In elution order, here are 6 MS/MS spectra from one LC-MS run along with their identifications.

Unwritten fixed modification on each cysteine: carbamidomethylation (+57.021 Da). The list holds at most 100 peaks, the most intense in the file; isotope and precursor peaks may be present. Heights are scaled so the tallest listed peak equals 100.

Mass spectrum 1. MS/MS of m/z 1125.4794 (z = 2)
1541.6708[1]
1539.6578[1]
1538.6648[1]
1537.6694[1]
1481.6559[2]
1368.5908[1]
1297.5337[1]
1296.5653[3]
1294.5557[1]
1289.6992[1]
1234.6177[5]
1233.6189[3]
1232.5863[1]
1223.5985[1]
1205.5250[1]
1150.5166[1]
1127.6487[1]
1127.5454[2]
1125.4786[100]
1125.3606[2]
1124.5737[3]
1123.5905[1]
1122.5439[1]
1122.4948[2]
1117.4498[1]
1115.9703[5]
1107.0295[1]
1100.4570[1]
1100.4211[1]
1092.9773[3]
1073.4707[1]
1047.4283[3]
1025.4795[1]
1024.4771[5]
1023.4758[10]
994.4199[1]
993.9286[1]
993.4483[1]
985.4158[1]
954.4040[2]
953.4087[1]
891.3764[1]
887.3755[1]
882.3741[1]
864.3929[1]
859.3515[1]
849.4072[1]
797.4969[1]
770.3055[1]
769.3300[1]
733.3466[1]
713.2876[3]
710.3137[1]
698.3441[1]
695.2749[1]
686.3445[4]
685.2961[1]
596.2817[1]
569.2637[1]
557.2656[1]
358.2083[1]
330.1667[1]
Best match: YTGGGGGYGPSPVM(+15.99)AGDNSGYNR
How sure: 0.90
Calculated monoisotopic mass: 2248.9444 Da
Order not shown by the fragments: Y1-Y8, P10-S11, P12-V13, G16-D17, S19-R23
Marked peaks: 596.2817 y5, 685.2961 a8, 695.2749 b8-H2O, 710.3137 y6, 713.2876 b8, 769.3300 y15^2, 770.3055 b9, 882.3741 y8, 953.4087 y9, 954.4040 b11, 1100.4570 y10, 1125.4786 precursor^2, 1150.5166 b13, 1296.5653 y12, 1297.5337 b14, 1368.5908 b15, 1537.6694 y15, 1538.6648 y15 13C, 1539.6578 y15 13C2

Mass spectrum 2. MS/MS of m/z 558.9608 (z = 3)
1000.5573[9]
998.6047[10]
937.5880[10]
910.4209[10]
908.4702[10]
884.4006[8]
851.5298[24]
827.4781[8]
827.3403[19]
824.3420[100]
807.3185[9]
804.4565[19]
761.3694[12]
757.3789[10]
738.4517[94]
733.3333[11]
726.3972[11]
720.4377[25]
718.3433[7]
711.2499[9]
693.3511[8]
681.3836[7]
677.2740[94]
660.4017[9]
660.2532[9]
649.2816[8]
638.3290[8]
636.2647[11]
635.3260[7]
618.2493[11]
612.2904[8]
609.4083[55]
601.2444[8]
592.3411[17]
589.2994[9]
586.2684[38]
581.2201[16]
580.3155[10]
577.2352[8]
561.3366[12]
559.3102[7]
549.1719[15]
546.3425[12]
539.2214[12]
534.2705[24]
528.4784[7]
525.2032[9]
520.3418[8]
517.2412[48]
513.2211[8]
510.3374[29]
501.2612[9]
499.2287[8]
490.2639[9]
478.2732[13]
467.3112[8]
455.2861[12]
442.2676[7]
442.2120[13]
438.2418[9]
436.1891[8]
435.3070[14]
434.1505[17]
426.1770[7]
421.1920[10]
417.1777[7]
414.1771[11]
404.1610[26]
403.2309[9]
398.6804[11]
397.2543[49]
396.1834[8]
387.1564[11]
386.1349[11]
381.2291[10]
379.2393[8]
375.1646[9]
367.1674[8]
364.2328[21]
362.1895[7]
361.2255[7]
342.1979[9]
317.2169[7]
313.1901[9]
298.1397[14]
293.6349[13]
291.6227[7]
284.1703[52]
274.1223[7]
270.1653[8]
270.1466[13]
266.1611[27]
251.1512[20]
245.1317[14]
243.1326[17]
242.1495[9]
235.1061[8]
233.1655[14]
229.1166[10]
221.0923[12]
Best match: KDCLCFIEVILHK
How sure: 0.99
Calculated monoisotopic mass: 1673.8633 Da
Order not shown by the fragments: K1-C3, H12-K13
Marked peaks: 229.1166 int(EV), 243.1326 int(IE), 251.1512 int(LH), 266.1611 y2-H2O, 274.1223 int(CL), 284.1703 y2, 364.2328 int(ILH), 397.2543 y3, 404.1610 b3, 421.1920 int(LCF), 434.1505 int(CLC), 455.2861 int(IEVI), 499.2287 b4-H2O, 510.3374 y4, 517.2412 b4, 534.2705 int(LCFI), 581.2201 int(CLCF), 609.4083 y5, 649.2816 a5, 660.2532 b5-NH3, 677.2740 b5, 720.4377 y6-H2O, 738.4517 y6, 807.3185 b6-NH3, 824.3420 b6, 851.5298 y7, 998.6047 y8

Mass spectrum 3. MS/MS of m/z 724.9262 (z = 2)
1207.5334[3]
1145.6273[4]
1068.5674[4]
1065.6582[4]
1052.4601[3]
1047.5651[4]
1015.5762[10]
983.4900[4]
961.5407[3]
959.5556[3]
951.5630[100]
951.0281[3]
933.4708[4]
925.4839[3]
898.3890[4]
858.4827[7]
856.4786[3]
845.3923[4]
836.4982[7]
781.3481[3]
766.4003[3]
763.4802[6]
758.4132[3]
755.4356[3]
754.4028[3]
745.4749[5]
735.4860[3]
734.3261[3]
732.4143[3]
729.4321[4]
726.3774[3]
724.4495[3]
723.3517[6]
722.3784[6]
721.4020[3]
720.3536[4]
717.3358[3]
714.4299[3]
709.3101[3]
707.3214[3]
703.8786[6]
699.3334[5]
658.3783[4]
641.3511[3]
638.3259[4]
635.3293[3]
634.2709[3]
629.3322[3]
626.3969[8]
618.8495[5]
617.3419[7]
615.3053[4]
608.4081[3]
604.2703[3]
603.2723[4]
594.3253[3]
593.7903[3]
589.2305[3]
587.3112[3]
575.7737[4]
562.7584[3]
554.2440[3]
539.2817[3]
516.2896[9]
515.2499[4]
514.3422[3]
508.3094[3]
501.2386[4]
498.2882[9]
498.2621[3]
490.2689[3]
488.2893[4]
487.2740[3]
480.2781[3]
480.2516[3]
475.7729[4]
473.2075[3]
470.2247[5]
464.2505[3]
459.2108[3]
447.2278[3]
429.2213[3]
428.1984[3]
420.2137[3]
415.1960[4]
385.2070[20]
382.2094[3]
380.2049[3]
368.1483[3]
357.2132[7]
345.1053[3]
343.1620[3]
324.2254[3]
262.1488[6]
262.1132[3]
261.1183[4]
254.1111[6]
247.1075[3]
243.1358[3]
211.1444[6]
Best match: SSPLIPVEPLIQR
How sure: 0.90
Calculated monoisotopic mass: 1447.8399 Da
Order not shown by the fragments: S1-L4, P6-V7, P9-R13
Marked peaks: 254.1111 b3-H2O, 324.2254 int(PLI), 357.2132 a4, 385.2070 b4, 480.2781 b5-H2O, 498.2882 b5, 626.3969 y5, 755.4356 y6, 836.4982 y7-H2O, 951.5630 y8, 1015.5762 b10-H2O

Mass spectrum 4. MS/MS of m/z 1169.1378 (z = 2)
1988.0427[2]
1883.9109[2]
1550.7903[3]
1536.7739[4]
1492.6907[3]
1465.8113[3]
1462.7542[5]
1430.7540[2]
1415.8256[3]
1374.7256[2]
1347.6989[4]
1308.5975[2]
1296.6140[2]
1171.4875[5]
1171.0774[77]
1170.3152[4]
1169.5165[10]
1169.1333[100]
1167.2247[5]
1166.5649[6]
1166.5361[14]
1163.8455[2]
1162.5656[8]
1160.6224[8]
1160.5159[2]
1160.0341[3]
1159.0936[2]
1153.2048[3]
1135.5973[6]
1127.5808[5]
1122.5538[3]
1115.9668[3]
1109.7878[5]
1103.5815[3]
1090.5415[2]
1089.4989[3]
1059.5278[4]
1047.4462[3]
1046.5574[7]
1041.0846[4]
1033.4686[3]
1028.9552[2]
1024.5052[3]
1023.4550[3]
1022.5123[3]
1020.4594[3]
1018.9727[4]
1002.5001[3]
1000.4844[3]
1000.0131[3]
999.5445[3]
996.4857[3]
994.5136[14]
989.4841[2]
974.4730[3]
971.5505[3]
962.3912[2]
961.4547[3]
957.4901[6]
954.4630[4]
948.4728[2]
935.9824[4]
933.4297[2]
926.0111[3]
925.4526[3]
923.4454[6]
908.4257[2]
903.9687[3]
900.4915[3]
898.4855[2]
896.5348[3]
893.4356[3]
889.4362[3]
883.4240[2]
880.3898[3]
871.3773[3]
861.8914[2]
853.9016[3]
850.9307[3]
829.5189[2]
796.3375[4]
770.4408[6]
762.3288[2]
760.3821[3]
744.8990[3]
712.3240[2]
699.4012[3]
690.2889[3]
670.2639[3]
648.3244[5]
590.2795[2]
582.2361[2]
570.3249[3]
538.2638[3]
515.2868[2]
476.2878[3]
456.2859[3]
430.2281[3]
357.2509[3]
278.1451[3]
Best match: ILLLSTFSGGGGVLVYSDSNPLK
How sure: 0.90
Calculated monoisotopic mass: 2336.2628 Da
Order not shown by the fragments: I1-S8, G9-V13, S17-N20, P21-K23
Marked peaks: 357.2509 y3, 760.3821 y7, 923.4454 y8, 971.5505 b10-H2O, 1022.5123 y9, 1103.5815 y22-H2O^2, 1135.5973 y10, 1160.6224 precursor-NH3^2, 1169.1333 precursor^2, 1462.7542 y15

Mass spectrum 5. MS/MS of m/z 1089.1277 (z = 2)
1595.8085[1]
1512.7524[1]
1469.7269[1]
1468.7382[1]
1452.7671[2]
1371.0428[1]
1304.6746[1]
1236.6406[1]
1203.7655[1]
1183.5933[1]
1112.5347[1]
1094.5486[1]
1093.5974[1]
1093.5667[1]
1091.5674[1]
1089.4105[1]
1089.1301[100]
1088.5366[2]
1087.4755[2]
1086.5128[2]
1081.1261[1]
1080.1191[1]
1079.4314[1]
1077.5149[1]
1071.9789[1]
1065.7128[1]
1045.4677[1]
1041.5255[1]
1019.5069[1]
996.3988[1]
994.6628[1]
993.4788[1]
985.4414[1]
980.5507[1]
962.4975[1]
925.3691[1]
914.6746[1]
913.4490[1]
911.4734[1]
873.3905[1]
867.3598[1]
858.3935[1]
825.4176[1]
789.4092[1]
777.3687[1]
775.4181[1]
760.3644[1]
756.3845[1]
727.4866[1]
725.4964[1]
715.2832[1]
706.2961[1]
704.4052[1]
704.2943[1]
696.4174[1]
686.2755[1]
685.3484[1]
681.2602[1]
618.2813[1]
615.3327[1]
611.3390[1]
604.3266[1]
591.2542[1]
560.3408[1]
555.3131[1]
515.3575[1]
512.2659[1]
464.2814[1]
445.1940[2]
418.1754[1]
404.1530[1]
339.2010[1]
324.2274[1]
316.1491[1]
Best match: SLFLVNDWHAGLVPILLAAK
How sure: 0.90
Calculated monoisotopic mass: 2176.2408 Da
Order not shown by the fragments: S1-V5, N6-D7, W8-H9, G11-V13, L16-A18, A19-K20
Marked peaks: 324.2274 int(PIL), 515.3575 y5, 560.3408 b5, 725.4964 y7, 775.4181 b14^2, 789.4092 b7, 980.5507 b18^2, 994.6628 y10, 1065.7128 y11, 1080.1191 precursor-H2O^2, 1089.1301 precursor^2, 1094.5486 b9-H2O, 1112.5347 b9, 1183.5933 b10, 1452.7671 b13

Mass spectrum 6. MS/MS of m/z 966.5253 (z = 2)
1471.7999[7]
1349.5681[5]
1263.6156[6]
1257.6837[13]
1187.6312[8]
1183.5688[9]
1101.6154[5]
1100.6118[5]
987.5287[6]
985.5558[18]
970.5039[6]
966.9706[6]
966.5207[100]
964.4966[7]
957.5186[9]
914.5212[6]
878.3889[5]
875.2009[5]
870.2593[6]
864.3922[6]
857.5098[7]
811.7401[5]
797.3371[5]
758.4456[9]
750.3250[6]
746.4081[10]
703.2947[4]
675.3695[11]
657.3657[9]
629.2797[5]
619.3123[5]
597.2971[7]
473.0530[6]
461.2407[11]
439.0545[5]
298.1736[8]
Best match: TPVYTIASNAGVEGAVVVGK
How sure: 0.90
Calculated monoisotopic mass: 1931.0364 Da
Order not shown by the fragments: T1-V3, T5-I6, S8-N9, E13-K20
Marked peaks: 298.1736 b3, 461.2407 b4, 657.3657 b6-H2O, 675.3695 b6, 746.4081 b7, 758.4456 y8, 857.5098 y9, 914.5212 y10, 957.5186 precursor-H2O^2, 966.5207 precursor^2, 985.5558 y11, 1257.6837 y14, 1471.7999 y16

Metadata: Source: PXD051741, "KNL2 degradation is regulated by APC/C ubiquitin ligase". The sample originates from Arabidopsis thaliana. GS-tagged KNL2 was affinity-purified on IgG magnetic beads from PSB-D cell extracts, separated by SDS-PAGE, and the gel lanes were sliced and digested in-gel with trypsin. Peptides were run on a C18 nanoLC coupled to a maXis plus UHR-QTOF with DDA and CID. Sample conditions: extract: IgG bead affinity purification, in-gel tryptic digest. Digestion of the proteins employed trypsin. The peptides were measured on maXis.